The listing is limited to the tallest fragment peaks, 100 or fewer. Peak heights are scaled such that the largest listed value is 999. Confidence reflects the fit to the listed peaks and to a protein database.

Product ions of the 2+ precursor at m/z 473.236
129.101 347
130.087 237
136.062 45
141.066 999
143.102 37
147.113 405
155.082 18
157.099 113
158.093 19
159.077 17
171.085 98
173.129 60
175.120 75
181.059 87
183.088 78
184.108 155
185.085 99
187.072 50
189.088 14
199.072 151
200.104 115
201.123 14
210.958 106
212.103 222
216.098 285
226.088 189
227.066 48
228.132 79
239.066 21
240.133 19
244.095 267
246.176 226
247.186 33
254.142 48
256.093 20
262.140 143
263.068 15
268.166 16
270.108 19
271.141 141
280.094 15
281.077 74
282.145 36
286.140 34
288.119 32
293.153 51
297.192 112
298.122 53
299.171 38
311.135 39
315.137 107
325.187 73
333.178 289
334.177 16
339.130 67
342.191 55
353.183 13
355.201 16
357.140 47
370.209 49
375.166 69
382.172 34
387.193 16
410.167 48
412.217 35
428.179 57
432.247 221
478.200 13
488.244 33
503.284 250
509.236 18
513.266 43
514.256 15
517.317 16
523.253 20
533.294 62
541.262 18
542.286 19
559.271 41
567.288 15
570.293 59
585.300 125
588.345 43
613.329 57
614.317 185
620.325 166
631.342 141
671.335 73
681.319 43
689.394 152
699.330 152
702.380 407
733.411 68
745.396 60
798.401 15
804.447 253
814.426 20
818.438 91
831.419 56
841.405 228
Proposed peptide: NEAQAVADK
ID confidence: high
Modifications: none
Formula: C38H64N12O16
Calculated mass: 944.4563 Da
Explained intensity: 37%
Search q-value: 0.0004
Order taken from the database: none
Marked peaks: 702.38 y7, 147.11 y1, 129.10 y1-H2O, 333.18 y3, 216.10 a2, 244.10 b2, 503.28 y5, 130.09 y1-NH3, 432.25 y4, 614.32 y6-NH3, 262.14 y2, 271.14 int AQA, 631.34 y6, 613.33 y6-H2O, 831.42 y8, 370.21 int AQAV, 227.07 b2-NH3, 299.17 int QAV, 286.14 int VAD

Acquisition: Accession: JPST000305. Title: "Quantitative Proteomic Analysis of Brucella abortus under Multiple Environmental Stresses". The sample was sourced from Brucella abortus. Sample conditions: strain: 104-M; material: cells. The proteins had been digested by trypsin. The instrument was Q Exactive.